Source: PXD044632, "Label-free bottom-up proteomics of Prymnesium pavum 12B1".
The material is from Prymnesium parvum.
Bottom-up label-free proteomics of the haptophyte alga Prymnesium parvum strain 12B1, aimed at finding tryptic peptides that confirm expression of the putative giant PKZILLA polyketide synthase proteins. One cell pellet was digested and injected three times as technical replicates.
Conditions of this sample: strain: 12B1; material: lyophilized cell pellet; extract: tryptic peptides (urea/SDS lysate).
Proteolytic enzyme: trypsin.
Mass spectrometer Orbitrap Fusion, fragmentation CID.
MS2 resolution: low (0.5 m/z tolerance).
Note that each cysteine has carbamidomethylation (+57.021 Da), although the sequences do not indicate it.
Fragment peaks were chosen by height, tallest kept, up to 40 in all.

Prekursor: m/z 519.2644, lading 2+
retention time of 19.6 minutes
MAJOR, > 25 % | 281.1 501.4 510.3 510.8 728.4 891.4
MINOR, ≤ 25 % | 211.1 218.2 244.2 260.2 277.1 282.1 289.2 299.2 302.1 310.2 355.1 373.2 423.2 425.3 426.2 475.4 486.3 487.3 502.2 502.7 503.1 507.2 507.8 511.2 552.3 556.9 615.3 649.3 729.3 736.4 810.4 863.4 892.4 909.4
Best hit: AREEELYK
Probability correct: 0.99
Other possibilities: none close
Modifications: none
Formula: C45H72N12O16
Explained intensity: 41%
Bond coverage: 5 of 7
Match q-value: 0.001
From protein: Uncharacterized protein (AB1Y20_001553, A0AB34KC04)
Position in protein: 61-68
Order not fixed by the main ion series: A1-R2
Peak labels: 211.1 -> b2-NH3 | 310.2 -> y2 | 423.2 -> y3 | 486.3 -> b4 | 510.3 -> prec-H2O++ | 552.3 -> y4 | 615.3 -> b5 | 728.4 -> b6 | 729.3 -> b6 iso1 | 810.4 -> y6 | 863.4 -> a7 | 891.4 -> b7 | 892.4 -> b7 iso1